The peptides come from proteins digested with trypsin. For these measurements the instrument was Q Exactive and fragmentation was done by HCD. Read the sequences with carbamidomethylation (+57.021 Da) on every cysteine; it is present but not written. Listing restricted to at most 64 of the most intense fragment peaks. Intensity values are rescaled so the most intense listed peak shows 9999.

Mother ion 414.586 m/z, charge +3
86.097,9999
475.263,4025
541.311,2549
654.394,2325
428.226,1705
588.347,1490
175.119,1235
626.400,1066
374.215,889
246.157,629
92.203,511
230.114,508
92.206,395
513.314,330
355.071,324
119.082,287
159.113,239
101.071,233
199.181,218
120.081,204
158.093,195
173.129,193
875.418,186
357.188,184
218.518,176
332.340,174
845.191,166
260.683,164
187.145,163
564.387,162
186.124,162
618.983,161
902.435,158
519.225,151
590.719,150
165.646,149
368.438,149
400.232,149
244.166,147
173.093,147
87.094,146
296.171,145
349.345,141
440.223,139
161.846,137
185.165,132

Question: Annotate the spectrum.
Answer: 175.12 y1, 246.16 y2, 374.22 y3, 475.26 y4, 588.35 y5, 428.23 b4, 541.31 b5, 654.39 b6, 158.09 y1-NH3, 357.19 y3-NH3, 400.23 a4, 513.31 a5, 626.40 a6, 230.11 internal TQ, 86.10 immonium L/I, 101.07 immonium Q

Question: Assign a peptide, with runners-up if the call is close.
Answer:
* ARAELLITQAR - almost certain

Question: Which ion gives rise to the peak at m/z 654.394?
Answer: The peak at m/z 654.394 is assigned to b6, which represents the first 6 residues (ARAELL), charge 1+.

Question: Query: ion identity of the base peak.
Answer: Ion: immonium L/I. m/z: 86.097. Corresponds to the immonium ion of leucine or isoleucine.

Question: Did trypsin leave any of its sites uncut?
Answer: Missed cleavages: 1; C-terminal to R2.